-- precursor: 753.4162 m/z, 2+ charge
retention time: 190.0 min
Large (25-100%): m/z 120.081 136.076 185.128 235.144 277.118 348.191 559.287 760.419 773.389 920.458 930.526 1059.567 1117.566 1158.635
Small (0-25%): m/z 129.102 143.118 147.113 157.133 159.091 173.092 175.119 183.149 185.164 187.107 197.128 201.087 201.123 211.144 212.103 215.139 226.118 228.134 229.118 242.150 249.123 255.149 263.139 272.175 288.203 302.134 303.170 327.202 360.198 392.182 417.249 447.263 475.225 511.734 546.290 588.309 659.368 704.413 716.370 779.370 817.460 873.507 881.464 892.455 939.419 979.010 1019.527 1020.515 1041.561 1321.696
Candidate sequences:
1) ALYVEGLTIEELR (confidence 99%)
Mods: none | Calculated mass: 1504.8137 Da | Mass error: +2.7 ppm | Matched intensity: 54% | Bond coverage: 11 of 12 | Neutral mass: 1504.818 Da
Assignments:
immonium Y 136.076
a2 157.133
y1 175.119
b2 185.128
internal-LT-H2O 197.128
internal-VE-CO 201.123
internal-LT 215.139
internal-VE 229.118
internal-YV-CO 235.144
internal-YV 263.139
y2 288.203
b3 348.191
internal-YVE 392.182
y3 417.249
b4 447.263
y4 546.290
y5 659.368
y6 760.419
y7 873.507
y8 930.526
y9-H2O 1041.561
y9 1059.567
y10 1158.635
y11 1321.696
Apparently also in the isolation window: YSFEQQGVTAEVFGGALDGQR [z=3] - y3 360.198, y4 475.225, y5 588.309, y7 716.370, y8 773.389, y9 920.458, b8 939.419, y10 1019.527

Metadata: Recorded for this sample: organism: Synechococcus; treatment: cyanophage infection. Digestion of the proteins employed trypsin. Acquisition details: instrument Q Exactive, fragmentation HCD.